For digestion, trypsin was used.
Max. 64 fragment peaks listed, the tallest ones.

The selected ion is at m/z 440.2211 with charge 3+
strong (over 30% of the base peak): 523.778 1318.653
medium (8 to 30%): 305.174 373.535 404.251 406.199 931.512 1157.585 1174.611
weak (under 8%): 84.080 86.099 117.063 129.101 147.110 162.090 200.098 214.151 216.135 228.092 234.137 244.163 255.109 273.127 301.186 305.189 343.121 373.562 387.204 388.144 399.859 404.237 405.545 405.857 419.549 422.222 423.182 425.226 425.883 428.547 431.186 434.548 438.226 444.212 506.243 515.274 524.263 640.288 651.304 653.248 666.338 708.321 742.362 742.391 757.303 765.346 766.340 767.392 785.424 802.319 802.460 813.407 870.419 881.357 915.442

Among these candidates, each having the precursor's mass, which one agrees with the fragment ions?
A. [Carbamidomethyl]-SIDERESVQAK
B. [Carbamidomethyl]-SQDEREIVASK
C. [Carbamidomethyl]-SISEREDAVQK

Choose B, [Carbamidomethyl]-SQDEREIVASK. b and y ions matched in the spectrum: 2 for A, 7 for B and 2 for C.

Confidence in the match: very likely, 90%
Peaks accounted for:
parent	1318.653
y9²⁺	523.778
y8	931.512
y4	404.251
y10-NH3	1157.585
y10	1174.611
y3	305.174
b3	388.144
b6	802.319
y1	147.110
y1-H2O	129.101
parent-NH3³⁺	434.548
y2-H2O	216.135
imm K-NH3	84.080
imm L/I	86.099
y7	802.460
y9-NH3²⁺	515.274
b2-H2O	255.109